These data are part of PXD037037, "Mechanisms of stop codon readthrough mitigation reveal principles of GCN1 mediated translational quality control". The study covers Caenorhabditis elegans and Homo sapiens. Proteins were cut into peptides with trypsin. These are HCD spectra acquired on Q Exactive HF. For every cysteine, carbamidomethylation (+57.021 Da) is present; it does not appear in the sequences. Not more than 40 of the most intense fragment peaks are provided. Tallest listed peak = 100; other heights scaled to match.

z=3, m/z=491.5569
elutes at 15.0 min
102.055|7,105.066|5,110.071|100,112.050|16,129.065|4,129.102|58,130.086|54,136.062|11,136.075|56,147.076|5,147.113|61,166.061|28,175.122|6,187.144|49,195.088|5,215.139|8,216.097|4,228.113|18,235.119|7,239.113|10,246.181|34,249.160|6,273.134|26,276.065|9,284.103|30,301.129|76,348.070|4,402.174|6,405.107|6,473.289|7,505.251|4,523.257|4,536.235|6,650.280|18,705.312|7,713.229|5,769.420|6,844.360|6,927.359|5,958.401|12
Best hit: YHTINGHN(+0.98)CEVK [high]
Precursor mass error: -1.7 ppm; Intensity explained: 76%; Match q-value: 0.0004; From protein: Heterogeneous nuclear ribonucleoprotein A3 (HNRNPA3, P51991); Taxon: Homo sapiens; Order not shown by the fragments: Y1-H2, G6-H7, N8-E10
What each peak is: y1 = 147.113, y2 = 246.181, y5 = 650.280, y7 = 844.360, y8 = 958.401, b2 = 301.129, b3 = 402.174, y1-H2O = 129.102, y1-NH3 = 130.086, a2 = 273.134, internal TI-CO = 187.144, internal GH = 195.088, internal TI = 215.139, internal HT = 239.113, internal N(+0.98)C = 276.065, internal N(+0.98)CE = 405.107, Imm-E = 102.055, Imm-H = 110.071, Imm-Y = 136.075